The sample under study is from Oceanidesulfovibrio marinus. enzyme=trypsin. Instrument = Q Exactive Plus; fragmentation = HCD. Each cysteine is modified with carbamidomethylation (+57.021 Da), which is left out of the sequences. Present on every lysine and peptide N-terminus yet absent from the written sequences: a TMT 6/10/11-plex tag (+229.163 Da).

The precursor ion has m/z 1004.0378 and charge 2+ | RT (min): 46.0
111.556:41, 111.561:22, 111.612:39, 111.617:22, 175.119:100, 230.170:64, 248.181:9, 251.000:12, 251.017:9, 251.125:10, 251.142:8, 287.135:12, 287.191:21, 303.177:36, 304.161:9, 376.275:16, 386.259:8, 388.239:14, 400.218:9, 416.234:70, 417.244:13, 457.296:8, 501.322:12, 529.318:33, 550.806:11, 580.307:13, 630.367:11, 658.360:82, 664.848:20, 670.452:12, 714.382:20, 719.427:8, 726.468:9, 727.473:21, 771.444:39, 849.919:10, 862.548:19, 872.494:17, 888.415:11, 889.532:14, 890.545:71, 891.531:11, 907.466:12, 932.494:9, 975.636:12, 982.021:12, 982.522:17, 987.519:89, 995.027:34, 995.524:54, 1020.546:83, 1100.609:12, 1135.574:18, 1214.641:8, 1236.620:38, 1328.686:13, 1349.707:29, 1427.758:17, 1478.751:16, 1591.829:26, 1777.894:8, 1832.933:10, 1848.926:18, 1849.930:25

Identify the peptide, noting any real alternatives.
GELEITDLNNVYLER
Conf.: 99%
Competing matches: n/a

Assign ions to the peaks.
175.119  y(1)
230.170  cleaved tag
287.135  y(2)-NH3
287.191  b(1)
304.161  y(2)
388.239  a(2)
400.218  y(3)-NH3
416.234  b(2)
417.244  y(3)
501.322  a(3)
529.318  b(3)
580.307  y(4)
630.367  a(4)
658.360  b(4)
771.444  b(5)
872.494  b(6)
907.466  y(7)
987.519  b(7)
995.027  precursor-H2O 2+
995.524  precursor-NH3 2+
1020.546  y(8)
1100.609  b(8)
1135.574  y(9)
1214.641  b(9)
1236.620  y(10)
1328.686  b(10)
1349.707  y(11)
1427.758  b(11)
1478.751  y(12)
1591.829  y(13)
1832.933  b(14)